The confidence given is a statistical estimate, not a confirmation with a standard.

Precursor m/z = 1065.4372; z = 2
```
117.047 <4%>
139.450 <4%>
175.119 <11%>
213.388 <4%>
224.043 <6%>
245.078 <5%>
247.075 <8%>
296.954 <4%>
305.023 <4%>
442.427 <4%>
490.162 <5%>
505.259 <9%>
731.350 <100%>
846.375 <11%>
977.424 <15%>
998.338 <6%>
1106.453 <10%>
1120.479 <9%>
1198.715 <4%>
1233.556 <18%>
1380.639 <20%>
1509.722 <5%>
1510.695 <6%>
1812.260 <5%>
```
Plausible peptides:
- MDENMEFLE[Methyl]MDPEMAQR - probable
Mods: methylation on E9
Monoisotopic mass: 2128.8574 Da
Precursor error: +1.2 ppm
Intensity explained: 77%
Bonds covered: 10 of 16
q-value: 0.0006
Source protein: Vegetative protein 296 (sufC, P80866)
Protein positions: 126-142
Taxon: Bacillus subtilis
Observed mass: 2128.860 Da
Order not fixed by the main ion series: M1-D2, E3-N4, M5-E6, P12-E13, M14-Q16
Peaks accounted for:
175.119,y1
505.259,y4
731.350,y6
846.375,y7
977.424,y8
1120.479,y9
1233.556,y10
1380.639,y11
247.075,b2
490.162,b4
245.078,int DE

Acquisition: The sample material stems from Bacillus subtilis subsp. subtilis str. 168. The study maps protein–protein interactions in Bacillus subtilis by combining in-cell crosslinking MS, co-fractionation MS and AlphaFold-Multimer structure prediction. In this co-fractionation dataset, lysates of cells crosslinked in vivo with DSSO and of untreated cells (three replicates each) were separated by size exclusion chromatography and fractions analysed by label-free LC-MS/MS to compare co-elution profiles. Sample conditions: strain: 168. Peptides were produced with trypsin as the protease. Instrument: Q Exactive.